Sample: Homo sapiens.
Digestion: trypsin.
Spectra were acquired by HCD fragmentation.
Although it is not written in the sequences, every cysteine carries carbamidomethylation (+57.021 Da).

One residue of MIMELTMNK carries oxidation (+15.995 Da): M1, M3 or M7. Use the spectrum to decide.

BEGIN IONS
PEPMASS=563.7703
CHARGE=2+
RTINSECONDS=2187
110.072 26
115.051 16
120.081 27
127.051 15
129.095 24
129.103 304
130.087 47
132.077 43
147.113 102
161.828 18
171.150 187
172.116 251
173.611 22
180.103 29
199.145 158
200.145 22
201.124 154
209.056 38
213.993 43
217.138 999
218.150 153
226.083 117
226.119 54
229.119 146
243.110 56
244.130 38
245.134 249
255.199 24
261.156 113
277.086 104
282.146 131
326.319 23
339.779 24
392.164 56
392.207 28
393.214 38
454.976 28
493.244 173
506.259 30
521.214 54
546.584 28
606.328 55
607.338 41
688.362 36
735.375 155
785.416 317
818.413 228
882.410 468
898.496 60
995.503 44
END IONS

M3 accounts for b2 at 245.134, y7 at 882.410 and y8 at 995.503, which M1 cannot do. When tested against b3 at 392.164, y4 at 493.244 and y6 at 735.375, the placement at M3 holds and the placement at M7 does not. M3 bears the modification, and the peptide is MIM[+15.9949]ELTMNK.

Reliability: very strong
Assignments: 147.11 (y1), 261.16 (y2), 493.24 (y4), 606.33 (y5), 735.38 (y6), 882.41 (y7), 995.50 (y8), 245.13 (b2), 392.16 (b3), 521.21 (b4), 129.10 (y1-H2O), 130.09 (y1-NH3), 244.13 (y2-NH3), 818.41 (y7-CH4SO), 217.14 (a2), 277.09 (int(M[+15.9949]E))